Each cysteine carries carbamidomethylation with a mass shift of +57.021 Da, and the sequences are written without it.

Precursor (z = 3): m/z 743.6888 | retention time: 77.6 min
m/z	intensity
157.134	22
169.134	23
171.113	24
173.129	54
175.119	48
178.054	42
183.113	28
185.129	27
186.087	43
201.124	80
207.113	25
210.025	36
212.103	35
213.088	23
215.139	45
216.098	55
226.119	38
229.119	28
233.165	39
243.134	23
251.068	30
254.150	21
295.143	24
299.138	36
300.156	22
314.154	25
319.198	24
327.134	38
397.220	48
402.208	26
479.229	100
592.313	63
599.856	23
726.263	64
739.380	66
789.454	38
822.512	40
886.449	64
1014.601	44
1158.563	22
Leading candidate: LSMANAGPNTNGSQFFICTAK
Conf.: very likely
Modified residues: only the fixed ones
Formula: C95H149N27O31S2
Calculated mass: 2228.0354 Da
Precursor error: +4.1 ppm
Explained intensity: 36%
Bond coverage: 7 of 20
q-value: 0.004
Observed mass: 2228.045 Da
Fragment annotation:
157.134	22	unknown
169.134	23	unknown
171.113	24	unknown
173.129	54	a2
175.119	48	unknown
178.054	42	unknown
183.113	28	b2-H2O
185.129	27	unknown
186.087	43	unknown
201.124	80	b2
207.113	25	unknown
210.025	36	unknown
212.103	35	unknown
213.088	23	unknown
215.139	45	unknown
216.098	55	unknown
226.119	38	internal AGP
229.119	28	unknown
233.165	39	unknown
243.134	23	unknown
251.068	30	unknown
254.150	21	unknown
295.143	24	unknown
299.138	36	unknown
300.156	22	unknown
314.154	25	b3-H2O
319.198	24	y3
327.134	38	unknown
397.220	48	unknown
402.208	26	unknown
479.229	100	y4
592.313	63	y5
599.856	23	unknown
726.263	64	unknown
739.380	66	y6
789.454	38	unknown
822.512	40	unknown
886.449	64	y7
1014.601	44	unknown
1158.563	22	y10

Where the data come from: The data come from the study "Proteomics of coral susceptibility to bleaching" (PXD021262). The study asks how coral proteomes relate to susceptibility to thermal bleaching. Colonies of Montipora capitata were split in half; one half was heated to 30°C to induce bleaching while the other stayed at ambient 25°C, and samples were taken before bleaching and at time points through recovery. Experimental condition: organism: Montipora capitata; material: coral tissue and skeletal matrix. Peptides were produced with trypsin as the protease. Instrument = Q Exactive; fragmentation = HCD.